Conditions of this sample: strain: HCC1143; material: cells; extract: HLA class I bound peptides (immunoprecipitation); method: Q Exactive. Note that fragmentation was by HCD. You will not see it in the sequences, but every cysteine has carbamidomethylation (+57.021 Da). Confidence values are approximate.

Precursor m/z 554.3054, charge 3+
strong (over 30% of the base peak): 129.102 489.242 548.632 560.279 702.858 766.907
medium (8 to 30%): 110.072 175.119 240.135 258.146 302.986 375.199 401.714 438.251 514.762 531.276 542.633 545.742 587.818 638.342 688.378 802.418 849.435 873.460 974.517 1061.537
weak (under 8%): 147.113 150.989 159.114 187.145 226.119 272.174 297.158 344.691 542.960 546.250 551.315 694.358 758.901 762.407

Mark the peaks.
175.119	y1
375.199	y3
489.242	y4
560.279	y5
688.378	y6
344.691	y6++
802.418	y7
401.714	y7++
873.460	y8
1061.537	y10
531.276	y10++
587.818	y11++
638.342	y12++
702.858	y13++
766.907	y14++
129.102	b2++
551.315	b10++
548.632	precursor-NH3+++
240.135	KE-H2O internal
258.146	KE internal

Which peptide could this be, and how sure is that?
1) KKETISTANKANAER, probability 99%

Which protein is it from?
Kinetochore protein Spc25 (SPC25, Q9HBM1), residues 113 to 127.